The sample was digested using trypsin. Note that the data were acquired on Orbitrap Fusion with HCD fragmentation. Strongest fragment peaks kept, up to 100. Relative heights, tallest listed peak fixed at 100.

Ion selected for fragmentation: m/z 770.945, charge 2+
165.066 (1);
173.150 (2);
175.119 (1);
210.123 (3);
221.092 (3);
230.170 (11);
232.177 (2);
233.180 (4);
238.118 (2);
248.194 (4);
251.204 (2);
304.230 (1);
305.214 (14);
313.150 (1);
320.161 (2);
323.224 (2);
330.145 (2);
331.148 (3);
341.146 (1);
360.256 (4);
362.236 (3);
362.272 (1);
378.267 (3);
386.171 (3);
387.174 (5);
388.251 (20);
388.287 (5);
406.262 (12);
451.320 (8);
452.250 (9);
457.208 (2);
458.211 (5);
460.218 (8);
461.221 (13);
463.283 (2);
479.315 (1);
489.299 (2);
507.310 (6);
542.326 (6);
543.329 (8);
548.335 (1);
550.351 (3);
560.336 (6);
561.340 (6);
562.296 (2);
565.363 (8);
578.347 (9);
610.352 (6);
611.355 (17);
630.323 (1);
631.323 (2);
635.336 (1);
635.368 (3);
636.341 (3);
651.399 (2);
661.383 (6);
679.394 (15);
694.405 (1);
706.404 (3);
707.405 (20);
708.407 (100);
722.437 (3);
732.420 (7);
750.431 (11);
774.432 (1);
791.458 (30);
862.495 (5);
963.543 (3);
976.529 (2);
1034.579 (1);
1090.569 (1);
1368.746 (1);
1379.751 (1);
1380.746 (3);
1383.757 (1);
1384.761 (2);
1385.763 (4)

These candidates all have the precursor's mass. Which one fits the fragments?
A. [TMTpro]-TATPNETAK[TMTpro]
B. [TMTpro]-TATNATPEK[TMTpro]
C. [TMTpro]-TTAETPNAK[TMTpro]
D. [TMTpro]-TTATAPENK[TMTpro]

[TMTpro]-TTATAPENK[TMTpro], labeled D. Matched fragment ions of the b and y series: 5 for A, 5 for B, 7 for C and 14 for D.

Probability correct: 0.99
Explained peaks: y1 (451.320), y2 (565.363), y3 (694.405), y4 (791.458), y5 (862.495), y6 (963.543), y7 (1034.579), b1 (406.262), b2 (507.310), b3 (578.347), b4 (679.394), b5 (750.431), b7 (976.529), b8 (1090.569), y2-NH3 (548.335), y4-NH3 (774.432), b2-H2O (489.299), b3-H2O (560.336), b4-H2O (661.383), b5-H2O (732.420), a1 (378.267), a2 (479.315), a3 (550.351), a4 (651.399), a5 (722.437), int(PEN) (341.146), tag ion (305.214)